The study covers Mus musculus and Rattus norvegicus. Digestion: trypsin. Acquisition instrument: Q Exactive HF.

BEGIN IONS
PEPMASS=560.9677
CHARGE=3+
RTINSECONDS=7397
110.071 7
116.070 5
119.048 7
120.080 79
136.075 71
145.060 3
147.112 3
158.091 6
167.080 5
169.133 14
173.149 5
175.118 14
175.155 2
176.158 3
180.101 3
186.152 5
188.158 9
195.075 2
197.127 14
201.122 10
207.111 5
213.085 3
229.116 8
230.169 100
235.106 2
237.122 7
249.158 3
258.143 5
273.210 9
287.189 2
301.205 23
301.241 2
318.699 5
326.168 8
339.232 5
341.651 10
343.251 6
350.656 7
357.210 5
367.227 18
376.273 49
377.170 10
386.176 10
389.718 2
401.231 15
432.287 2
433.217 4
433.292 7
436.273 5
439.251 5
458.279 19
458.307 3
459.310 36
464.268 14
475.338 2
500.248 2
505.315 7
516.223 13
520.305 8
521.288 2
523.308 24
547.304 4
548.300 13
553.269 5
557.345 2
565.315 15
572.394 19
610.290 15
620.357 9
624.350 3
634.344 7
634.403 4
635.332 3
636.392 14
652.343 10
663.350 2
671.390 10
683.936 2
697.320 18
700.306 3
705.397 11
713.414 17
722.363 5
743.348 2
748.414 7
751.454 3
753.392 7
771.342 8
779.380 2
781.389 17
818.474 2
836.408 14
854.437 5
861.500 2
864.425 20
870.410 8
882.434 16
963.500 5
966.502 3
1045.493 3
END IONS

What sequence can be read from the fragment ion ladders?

Charge 3+ and m/z 560.9677 put the neutral mass of the precursor at 1679.881 Da.

y-ion ladder, read starting at the C-terminus, from H2O plus a proton (19.018):
y1 376.273: +357.255 = K(+229.16)
y2 523.308: +147.035 = M(+15.99)
y3 636.392: +113.084 = L/I
Beyond the last y ion, up to the whole peptide (MH+): 1044.50 = a gap of unknown composition

b ions: N-terminus first, starting mass one proton (1.007):
b1 301.205: +300.198 = A with the terminal +229.16
b2 464.268: +163.063 = Y
b3 565.315: +101.047 = T
b4 652.343: +87.028 = S
b5 781.389: +129.046 = E
b6 882.434: +101.045 = T
b7 1045.493: +163.059 = Y
MH+ less water exceeds the last b ion by 617.38, corresponding to a gap of unknown composition

It matches [TMT6plex]-AYTSETYLM[Oxidation]K[TMT6plex], which is 1679.885 Da by calculation. Note that the steps do not separate L from I.

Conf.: high, 99%
Peak assignments:
| m/z | ion |
|---|---|
| 136.075 | Imm-Y |
| 230.169 | intact tag |
| 273.210 | a1 |
| 301.205 | b1 |
| 318.699 | y3^2 |
| 376.273 | y1 |
| 436.273 | a2 |
| 459.310 | y2-CH4SO |
| 464.268 | b2 |
| 523.308 | y2 |
| 547.304 | b3-H2O |
| 565.315 | b3 |
| 572.394 | y3-CH4SO |
| 624.350 | a4 |
| 636.392 | y3 |
| 652.343 | b4 |
| 753.392 | a5 |
| 781.389 | b5 |
| 854.437 | a6 |
| 864.425 | b6-H2O |
| 882.434 | b6 |
| 1045.493 | b7 |